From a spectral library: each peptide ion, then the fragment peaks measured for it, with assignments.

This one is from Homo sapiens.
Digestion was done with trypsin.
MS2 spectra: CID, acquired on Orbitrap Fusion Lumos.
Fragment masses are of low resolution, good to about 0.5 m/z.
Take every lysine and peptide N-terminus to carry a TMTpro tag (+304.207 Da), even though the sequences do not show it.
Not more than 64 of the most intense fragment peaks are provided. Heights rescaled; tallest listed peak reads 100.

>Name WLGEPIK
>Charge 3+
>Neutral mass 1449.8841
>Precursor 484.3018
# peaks
183.36: 2
187.20: 2
211.26: 1
291.24: 2
293.19: 1
294.10: 1
322.19: 1
331.13: 100 <y3++ or b3++>
331.76: 14
332.47: 1
351.32: 1
361.90: 1
375.71: 8
379.16: 2
379.99: 2
381.52: 2
390.99: 2
394.00: 1
395.57: 10 <y4++ or b4++>
396.25: 1
396.99: 1
415.03: 2
424.15: 2
435.10: 1
440.25: 2
443.37: 2
444.30: 10 <b5++>
450.18: 1
451.17: 18 <y1>
452.14: 3 <y1 iso1>
460.81: 1
463.45: 3
466.04: 10
467.92: 1
472.08: 2
475.09: 6
478.20: 1
491.42: 2
500.55: 6 <b6++>
501.32: 2
508.11: 1
564.31: 5 <y2>
588.38: 1
604.26: 5 <b2>
605.28: 1 <b2 iso1>
661.30: 13 <b3 or y3>
662.36: 2
701.41: 3
750.58: 1
789.50: 2
790.39: 40 <y4 or b4>
791.32: 11
Estimated probability: 99%

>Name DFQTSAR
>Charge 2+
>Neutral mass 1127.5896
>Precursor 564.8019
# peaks
175.23: 5
229.26: 3
230.25: 3
232.25: 3
246.18: 2 <y2>
316.07: 3 <y3-NH3>
333.09: 3 <y3>
348.15: 5
389.63: 5
398.79: 4
410.86: 1
415.74: 4
417.12: 3 <y4-NH3>
419.05: 3
420.16: 78 <b1>
421.13: 2 <b1 iso1>
424.12: 14
433.14: 5
434.14: 4
459.68: 1
468.65: 2
533.70: 3
534.65: 1
538.28: 2
539.13: 2
540.73: 4
542.70: 17
543.76: 8
545.11: 2
546.89: 4
549.71: 5
555.81: 43 <parent-H2O++>
567.22: 3 <b2>
584.24: 2
695.30: 17 <b3>
709.27: 100 <y6>
710.18: 9 <y6 iso1>
713.31: 1
752.31: 2
778.34: 4 <b4-H2O>
796.35: 11 <b4>
807.22: 1
824.33: 4
865.34: 5 <b5-H2O>
883.38: 10 <b5>
897.35: 8
899.34: 8
926.24: 4
936.35: 8 <b6-H2O>
951.33: 6
952.29: 2
953.23: 6
954.47: 17 <b6>
967.41: 5
968.35: 67
969.30: 73
970.28: 70
971.31: 76
972.39: 16
973.38: 7
997.32: 5
998.39: 12
999.43: 4
1000.56: 1
Estimated probability: 99%